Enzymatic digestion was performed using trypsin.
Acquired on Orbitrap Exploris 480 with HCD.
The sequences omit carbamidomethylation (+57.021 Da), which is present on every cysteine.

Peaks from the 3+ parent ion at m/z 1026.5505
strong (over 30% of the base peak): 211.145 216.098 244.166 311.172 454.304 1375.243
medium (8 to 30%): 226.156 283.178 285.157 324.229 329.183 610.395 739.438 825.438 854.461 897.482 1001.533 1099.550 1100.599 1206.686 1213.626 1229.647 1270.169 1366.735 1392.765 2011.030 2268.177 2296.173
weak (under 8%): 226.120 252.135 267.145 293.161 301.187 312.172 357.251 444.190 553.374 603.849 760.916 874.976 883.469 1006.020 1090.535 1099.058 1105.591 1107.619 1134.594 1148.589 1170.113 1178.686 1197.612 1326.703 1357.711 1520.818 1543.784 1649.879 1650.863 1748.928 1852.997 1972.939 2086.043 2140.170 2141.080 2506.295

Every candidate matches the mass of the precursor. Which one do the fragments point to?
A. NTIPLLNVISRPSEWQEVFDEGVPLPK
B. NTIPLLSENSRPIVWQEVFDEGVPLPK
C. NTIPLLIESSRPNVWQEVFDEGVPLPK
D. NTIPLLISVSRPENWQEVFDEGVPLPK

The answer is NTIPLLSENSRPIVWQEVFDEGVPLPK, option B. Matched ions (b and y): 19 for A, 21 for B, 19 for C and 19 for D.

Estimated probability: 0.99
Matched peaks:
ion	m/z
y2	244.166
y3	357.251
y4	454.304
y5	553.374
y6	610.395
y8	854.461
y9	1001.533
y10	1100.599
y11	1229.647
y12	1357.711
y13	1543.784
y16	1852.997
y19++	1105.591
y21++	1213.626
y22++	1270.169
y23++	1326.703
y24++	1375.243
b2	216.098
b3	329.183
b7	739.438
b20++	1170.113
y2-H2O	226.156
y24-NH3++	1366.735
b3-H2O	311.172
a3	301.187
int. IP	211.145
int. IPL	324.229
int. WQE	444.190